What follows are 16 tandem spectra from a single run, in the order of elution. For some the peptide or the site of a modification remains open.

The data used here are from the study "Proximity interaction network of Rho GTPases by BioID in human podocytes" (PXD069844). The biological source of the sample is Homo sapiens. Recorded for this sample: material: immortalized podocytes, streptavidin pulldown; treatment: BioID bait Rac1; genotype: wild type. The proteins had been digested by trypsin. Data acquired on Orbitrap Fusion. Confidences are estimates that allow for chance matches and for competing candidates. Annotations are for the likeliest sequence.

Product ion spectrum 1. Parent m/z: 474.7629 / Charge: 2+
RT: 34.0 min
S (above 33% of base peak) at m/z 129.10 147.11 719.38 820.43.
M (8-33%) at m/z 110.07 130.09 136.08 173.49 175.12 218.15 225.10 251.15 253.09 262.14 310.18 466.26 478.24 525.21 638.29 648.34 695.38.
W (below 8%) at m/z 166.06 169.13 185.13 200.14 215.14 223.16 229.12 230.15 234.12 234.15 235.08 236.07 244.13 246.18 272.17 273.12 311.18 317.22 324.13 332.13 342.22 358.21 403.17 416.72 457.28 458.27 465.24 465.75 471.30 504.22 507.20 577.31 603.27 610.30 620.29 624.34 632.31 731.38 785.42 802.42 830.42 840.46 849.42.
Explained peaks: 147.11 = y1; 218.15 = y2; 317.22 = y3; 478.24 = y4; 577.31 = y5; 648.34 = y6; 719.38 = y7; 820.43 = y8; 230.15 = b2; 471.30 = b5; 632.31 = b6; 731.38 = b7; 802.42 = b8; 129.10 = y1-H2O; 130.09 = y1-NH3; 200.14 = y2-H2O; 466.26 = prec-NH3^2+; 244.13 = internal TAA; 332.13 = internal AVC[Carboxymethyl]; 403.17 = internal AAVC[Carboxymethyl]
Top candidate: KTAAVC[Carboxymethyl]VAK 99%

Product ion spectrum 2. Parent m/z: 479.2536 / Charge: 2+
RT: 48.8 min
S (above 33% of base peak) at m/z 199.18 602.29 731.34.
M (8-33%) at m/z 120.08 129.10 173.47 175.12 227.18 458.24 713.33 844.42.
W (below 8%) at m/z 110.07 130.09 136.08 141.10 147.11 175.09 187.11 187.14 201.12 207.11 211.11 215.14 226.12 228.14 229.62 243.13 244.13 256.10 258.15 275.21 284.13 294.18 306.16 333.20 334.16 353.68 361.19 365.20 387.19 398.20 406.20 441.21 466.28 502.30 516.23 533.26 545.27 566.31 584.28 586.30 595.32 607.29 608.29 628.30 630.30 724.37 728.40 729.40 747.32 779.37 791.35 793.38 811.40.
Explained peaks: 175.12 = y1; 361.19 = y3; 458.24 = y4; 229.62 = y4^2+; 545.27 = y5; 602.29 = y6; 731.34 = y7; 844.42 = y8; 227.18 = b2; 441.21 = y4-NH3; 584.28 = y6-H2O; 713.33 = y7-H2O; 199.18 = a2; 215.14 = internal IE-CO; 243.13 = internal IE; 284.13 = internal PAD
Top candidate: IIEGSPADR 99%

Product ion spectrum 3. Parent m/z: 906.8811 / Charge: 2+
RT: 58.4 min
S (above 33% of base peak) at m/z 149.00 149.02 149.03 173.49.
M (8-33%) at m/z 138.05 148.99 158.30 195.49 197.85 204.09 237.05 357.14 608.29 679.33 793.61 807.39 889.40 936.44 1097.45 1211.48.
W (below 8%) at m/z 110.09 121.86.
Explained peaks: 608.29 = y6; 679.33 = y7; 807.39 = y9; 936.44 = y10; 1097.45 = y11; 1211.48 = y12; 357.14 = b4-H2O
Top candidate: ADTSLNNC[Carboxymethyl]EGAAGSTSEK 90%

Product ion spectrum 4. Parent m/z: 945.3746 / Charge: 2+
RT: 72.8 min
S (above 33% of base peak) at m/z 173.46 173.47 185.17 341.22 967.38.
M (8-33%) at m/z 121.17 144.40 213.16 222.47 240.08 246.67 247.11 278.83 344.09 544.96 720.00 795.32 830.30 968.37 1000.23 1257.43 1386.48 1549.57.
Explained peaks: 795.32 = y6; 967.38 = y8; 1257.43 = y10; 1386.48 = y11; 213.16 = b2; 341.22 = b3; 830.30 = y13-H2O^2+; 185.17 = a2
Top candidate: IVQYEC[Carboxymethyl]EGDTC[Carboxymethyl]QEEK 90%

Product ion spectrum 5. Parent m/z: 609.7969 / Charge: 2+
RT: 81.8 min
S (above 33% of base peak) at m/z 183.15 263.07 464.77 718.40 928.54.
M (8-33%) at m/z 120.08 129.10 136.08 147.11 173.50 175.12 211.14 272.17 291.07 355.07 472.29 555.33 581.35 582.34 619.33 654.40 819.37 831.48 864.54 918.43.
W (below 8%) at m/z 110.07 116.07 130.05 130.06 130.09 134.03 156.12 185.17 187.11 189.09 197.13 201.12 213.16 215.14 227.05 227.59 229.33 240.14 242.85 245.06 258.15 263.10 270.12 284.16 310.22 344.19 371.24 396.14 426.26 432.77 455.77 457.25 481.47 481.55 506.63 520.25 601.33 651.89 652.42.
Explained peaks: 175.12 = y1; 272.17 = y2; 371.24 = y3; 472.29 = y4; 619.33 = y5; 718.40 = y6; 831.48 = y7; 928.54 = y8; 464.77 = y8^2+; 291.07 = b2; 555.33 = y5-CH4SO; 654.40 = y6-CH4SO; 864.54 = y8-CH4SO; 432.77 = y8-CH4SO^2+; 455.77 = y8-H2O^2+; 134.03 = a1; 263.07 = a2; 183.15 = internal PI-CO; 185.17 = internal IV-CO; 197.13 = internal VP; 201.12 = internal TV; 211.14 = internal PI; 213.16 = internal IV; 310.22 = internal PIV; 457.25 = internal PIVM[Oxidation]
Top candidate: C[Carboxymethyl]EPIVM[Oxidation]TVPR 99%

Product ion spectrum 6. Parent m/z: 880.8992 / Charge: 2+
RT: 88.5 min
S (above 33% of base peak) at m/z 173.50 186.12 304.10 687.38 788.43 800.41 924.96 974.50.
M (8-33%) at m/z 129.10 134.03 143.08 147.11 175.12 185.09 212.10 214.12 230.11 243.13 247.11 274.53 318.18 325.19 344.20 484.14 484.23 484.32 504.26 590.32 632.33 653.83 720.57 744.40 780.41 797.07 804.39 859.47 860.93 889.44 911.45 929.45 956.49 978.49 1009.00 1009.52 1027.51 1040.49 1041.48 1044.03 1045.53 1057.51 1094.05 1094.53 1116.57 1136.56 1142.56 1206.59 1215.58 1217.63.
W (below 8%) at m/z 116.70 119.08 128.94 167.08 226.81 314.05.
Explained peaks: 147.11 = y1; 318.18 = y3; 504.26 = y4; 800.41 = y8; 929.45 = y9; 1057.51 = y10; 1215.58 = y12; 143.08 = b2; 304.10 = b3; 129.10 = y1-H2O; 911.45 = y9-H2O; 1040.49 = y10-NH3
Top candidate: AAC[Carboxymethyl]LESAQEPAGAWGNK 99%
Probable co-eluting peptide: NVLSDSRPAMAPGSSHLGAPASTTTAADATPSGSLAR (4+), giving 175.12 = y1; 214.12 = b2; 687.38 = y7; 788.43 = y8; 859.47 = y9; 974.50 = y10; 1045.53 = y11; 1116.57 = y12

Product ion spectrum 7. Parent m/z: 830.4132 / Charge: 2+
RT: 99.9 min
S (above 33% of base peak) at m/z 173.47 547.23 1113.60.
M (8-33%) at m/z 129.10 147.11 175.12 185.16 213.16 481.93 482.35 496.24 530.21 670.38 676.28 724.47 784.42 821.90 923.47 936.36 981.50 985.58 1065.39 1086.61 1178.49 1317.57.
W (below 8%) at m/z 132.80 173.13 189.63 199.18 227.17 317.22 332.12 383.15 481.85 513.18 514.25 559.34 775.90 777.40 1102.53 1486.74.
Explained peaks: 175.12 = y1; 547.23 = y4; 676.28 = y5; 936.36 = y7; 1065.39 = y8; 1178.49 = y9; 213.16 = b2; 482.35 = b4; 724.47 = b6; 1113.60 = b9; 530.21 = y4-NH3; 1317.57 = y10-NH3; 185.16 = a2; 821.90 = prec-NH3^2+
Top candidate: IVLRLEC[Carboxymethyl]VEPNC[Carboxymethyl]R 99%

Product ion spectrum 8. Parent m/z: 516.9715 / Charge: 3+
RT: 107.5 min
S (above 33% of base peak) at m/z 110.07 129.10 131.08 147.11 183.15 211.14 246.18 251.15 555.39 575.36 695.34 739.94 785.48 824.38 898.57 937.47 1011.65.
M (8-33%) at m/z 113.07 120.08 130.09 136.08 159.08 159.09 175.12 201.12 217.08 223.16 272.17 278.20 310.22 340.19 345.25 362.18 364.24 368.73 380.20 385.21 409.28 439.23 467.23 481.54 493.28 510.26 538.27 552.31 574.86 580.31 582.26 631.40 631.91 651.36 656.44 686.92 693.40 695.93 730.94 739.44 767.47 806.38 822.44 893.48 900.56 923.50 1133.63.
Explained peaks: 147.11 = y1; 246.18 = y2; 345.25 = y3; 555.39 = y5; 278.20 = y5^2+; 656.44 = y6; 785.48 = y7; 898.57 = y8; 1011.65 = y9; 574.86 = y10^2+; 631.40 = y11^2+; 695.93 = y12^2+; 739.44 = y13^2+; 159.08 = b2; 538.27 = b5; 651.36 = b6; 893.48 = b8; 129.10 = y1-H2O; 130.09 = y1-NH3; 767.47 = y7-H2O; 686.92 = y12-H2O^2+; 730.94 = y13-NH3^2+; 131.08 = a2; 183.15 = internal PL-CO; 211.14 = internal PL; 217.08 = internal SE; 223.16 = internal LH-CO; 251.15 = internal LH; 310.22 = internal PLV; 362.18 = internal ELH-H2O; 364.24 = internal LHL; 380.20 = internal ELH; 409.28 = internal PLVV; 467.23 = internal SELH; 493.28 = internal ELHL; 110.07 = immonium H; 575.36 = y10^2+ isotope; 631.91 = y11^2+ isotope; 739.94 = y13^2+ isotope
Top candidate: ASELHLLETPLVVK 99%

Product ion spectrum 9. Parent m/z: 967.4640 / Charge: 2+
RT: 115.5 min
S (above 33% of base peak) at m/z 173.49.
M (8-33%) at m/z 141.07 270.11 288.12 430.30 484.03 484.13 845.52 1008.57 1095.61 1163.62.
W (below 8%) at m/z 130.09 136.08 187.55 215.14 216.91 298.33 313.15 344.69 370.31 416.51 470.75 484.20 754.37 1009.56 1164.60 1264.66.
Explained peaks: 430.30 = y4; 845.52 = y8; 1008.57 = y9; 1095.61 = y10; 288.12 = b3; 130.09 = y1-NH3; 141.07 = b2-H2O; 270.11 = b3-H2O; 136.08 = immonium Y
Top candidate: GTEIC[Carboxymethyl]NYSYSNTILAVK 90%

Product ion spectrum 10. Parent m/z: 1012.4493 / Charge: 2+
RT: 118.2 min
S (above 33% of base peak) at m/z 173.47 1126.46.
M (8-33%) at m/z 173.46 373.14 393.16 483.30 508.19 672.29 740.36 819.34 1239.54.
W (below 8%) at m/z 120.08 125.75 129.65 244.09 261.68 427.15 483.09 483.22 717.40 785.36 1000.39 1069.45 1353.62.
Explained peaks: 393.16 = y3; 508.19 = y4; 819.34 = y7; 1069.45 = y9; 1126.46 = y10; 1239.54 = y11; 672.29 = b6; 244.09 = internal DQ; 373.14 = internal DQE
Top candidate: LDQEDALLGSYPVDDGC[Carboxymethyl]R 90%

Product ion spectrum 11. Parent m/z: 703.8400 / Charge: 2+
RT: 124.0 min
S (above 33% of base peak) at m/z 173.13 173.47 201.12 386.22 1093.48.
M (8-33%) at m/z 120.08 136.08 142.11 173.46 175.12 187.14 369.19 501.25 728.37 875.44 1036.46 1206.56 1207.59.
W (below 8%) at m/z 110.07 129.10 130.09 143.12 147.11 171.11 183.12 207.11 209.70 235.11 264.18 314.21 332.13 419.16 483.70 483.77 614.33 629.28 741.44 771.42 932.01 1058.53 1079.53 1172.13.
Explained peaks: 175.12 = y1; 386.22 = y3; 501.25 = y4; 614.33 = y5; 728.37 = y6; 875.44 = y7; 1036.46 = y8; 1093.48 = y9; 1206.56 = y10; 201.12 = b2; 314.21 = b3; 369.19 = y3-NH3; 183.12 = b2-H2O; 173.13 = a2; 143.12 = internal IG-CO; 171.11 = internal IG; 120.08 = immonium F
Top candidate: SLIGC[Carboxymethyl]FNLDPNR 99%

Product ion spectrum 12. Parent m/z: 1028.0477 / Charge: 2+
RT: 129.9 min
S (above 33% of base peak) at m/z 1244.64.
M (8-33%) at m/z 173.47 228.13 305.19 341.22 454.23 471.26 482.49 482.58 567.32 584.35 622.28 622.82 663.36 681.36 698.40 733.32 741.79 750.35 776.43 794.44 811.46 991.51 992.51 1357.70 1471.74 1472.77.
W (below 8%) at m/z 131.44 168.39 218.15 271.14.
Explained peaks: 218.15 = y2; 305.19 = y3; 622.28 = y6; 750.35 = y7; 991.51 = y9; 1244.64 = y12; 622.82 = y12^2+; 1357.70 = y13; 1471.74 = y14; 228.13 = b2; 341.22 = b3; 584.35 = b6; 811.46 = b8; 733.32 = y7-NH3; 567.32 = b6-NH3; 681.36 = b7-NH3; 794.44 = b8-NH3; 271.14 = internal GVN; 992.51 = y9 isotope
Top candidate: LNLSGVNLPGVLQQGC[Carboxymethyl]VSAK 99%

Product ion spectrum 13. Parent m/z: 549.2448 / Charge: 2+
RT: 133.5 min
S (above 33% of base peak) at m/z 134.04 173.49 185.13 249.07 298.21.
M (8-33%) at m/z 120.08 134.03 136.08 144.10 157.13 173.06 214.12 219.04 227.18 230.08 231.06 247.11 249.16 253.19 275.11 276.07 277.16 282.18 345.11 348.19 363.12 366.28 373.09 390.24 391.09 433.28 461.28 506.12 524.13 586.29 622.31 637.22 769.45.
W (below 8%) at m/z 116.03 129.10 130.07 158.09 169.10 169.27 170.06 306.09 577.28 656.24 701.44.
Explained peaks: 134.04 = y1; 249.07 = y2; 306.09 = y3; 363.12 = y4; 524.13 = y5; 637.22 = y6; 185.13 = b2; 298.21 = b3; 461.28 = b4; 116.03 = y1-H2O; 231.06 = y2-H2O; 345.11 = y4-H2O; 506.12 = y5-H2O; 157.13 = a2; 433.28 = a4; 173.06 = internal GD; 219.04 = internal C[Carboxymethyl]G; 227.18 = internal LL; 230.08 = internal GGD; 247.11 = internal LC[Carboxymethyl]-CO; 249.16 = internal LY-CO; 275.11 = internal LC[Carboxymethyl]; 276.07 = internal C[Carboxymethyl]GG; 277.16 = internal LY; 390.24 = internal LLY; 391.09 = internal C[Carboxymethyl]GGD; 136.08 = immonium Y
Top candidate: ALLYLC[Carboxymethyl]GGDD 99%

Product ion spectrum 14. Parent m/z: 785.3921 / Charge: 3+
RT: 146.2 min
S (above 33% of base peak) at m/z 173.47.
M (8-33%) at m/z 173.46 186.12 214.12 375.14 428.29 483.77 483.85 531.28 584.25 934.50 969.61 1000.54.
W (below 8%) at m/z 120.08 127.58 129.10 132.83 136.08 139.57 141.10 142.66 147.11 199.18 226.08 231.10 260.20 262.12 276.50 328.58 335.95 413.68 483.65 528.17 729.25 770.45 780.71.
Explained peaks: 147.11 = y1; 260.20 = y2; 428.29 = y4; 770.45 = y7; 1000.54 = y9; 214.12 = b2; 375.14 = b3; 129.10 = y1-H2O; 186.12 = a2; 584.25 = internal PPEME
Top candidate: NVC[Carboxymethyl]LPPEMEVALTEDQVPALK 90%

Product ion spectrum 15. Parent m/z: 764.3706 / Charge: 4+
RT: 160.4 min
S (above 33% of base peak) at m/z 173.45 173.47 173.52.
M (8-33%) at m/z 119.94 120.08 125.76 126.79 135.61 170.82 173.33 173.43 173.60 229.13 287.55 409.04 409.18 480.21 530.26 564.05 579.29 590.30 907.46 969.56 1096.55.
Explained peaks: 409.18 = y3; 480.21 = y4; 579.29 = y5; 907.46 = y8
Top candidate: TEDSGLQTQVIAAATQC[Carboxymethyl]ALSTSQLVAC[Carboxymethyl]TK 60%

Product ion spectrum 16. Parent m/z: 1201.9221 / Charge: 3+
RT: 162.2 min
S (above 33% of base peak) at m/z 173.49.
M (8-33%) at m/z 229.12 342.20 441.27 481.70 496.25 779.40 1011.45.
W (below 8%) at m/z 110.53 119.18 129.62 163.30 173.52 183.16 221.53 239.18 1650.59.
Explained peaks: 496.25 = y4; 779.40 = y7; 1011.45 = y9; 229.12 = b2; 342.20 = b3; 441.27 = b4
Top candidate: DLLVAAEAFSELNHLSPVQGTEASLC[Carboxymethyl]APSVYEGK 60%